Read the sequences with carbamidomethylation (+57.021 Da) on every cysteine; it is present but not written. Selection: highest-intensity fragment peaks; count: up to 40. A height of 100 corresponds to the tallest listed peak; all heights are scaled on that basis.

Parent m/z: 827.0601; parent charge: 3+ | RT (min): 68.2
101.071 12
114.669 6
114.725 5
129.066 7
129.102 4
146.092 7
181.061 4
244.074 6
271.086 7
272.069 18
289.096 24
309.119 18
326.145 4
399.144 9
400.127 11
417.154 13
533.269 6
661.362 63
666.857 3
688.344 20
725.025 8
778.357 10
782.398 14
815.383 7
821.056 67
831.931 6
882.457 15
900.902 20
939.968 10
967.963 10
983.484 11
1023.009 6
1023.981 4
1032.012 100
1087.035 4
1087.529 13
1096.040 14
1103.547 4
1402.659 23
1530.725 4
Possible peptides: {"QCQPSDTVCASVRITDPSSSRK": "90%"}
Mods: only the fixed ones
Molecular formula: C98H167N33O38S2
Calculated monoisotopic mass: 2478.1591 Da
Error: -0.3 ppm
Matched intensity: 78%
Backbone bonds with an ion: 9 of 21
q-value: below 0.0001
Protein match: Lymphocyte antigen 6H (LY6H, O94772)
Residues: 44-65
Organism: Homo sapiens
Identified fragments: 1032.012: y(19)++, 821.056: prec-H2O+++, 661.362: y(6), 289.096: b(2), 688.344: y(19)+++, 900.902: b(16)-H2O++, 272.069: b(2)-NH3, 882.457: y(16)++, 1096.040: y(20)++, 782.398: y(14)++, 417.154: b(3), 1087.529: y(20)-NH3++, 101.071: a(1), 400.127: b(3)-NH3, 983.484: y(18)++, 939.968: y(17)++, 399.144: b(3)-H2O, 271.086: b(2)-H2O, 1023.009: y(19)-H2O++, 831.931: y(15)++, 129.102: y(1)-H2O, 1087.035: y(20)-H2O++, 666.857: y(12)++

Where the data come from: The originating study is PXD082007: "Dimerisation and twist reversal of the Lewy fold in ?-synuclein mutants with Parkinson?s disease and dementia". The origin of the sample is Homo sapiens. The sample: material: brain; extract: sarkosyl-insoluble fraction; clinical group: Parkinson's disease; method: label-free LC-MS/MS, Q Exactive Plus. The enzyme used for digestion was trypsin. Fragmentation | HCD.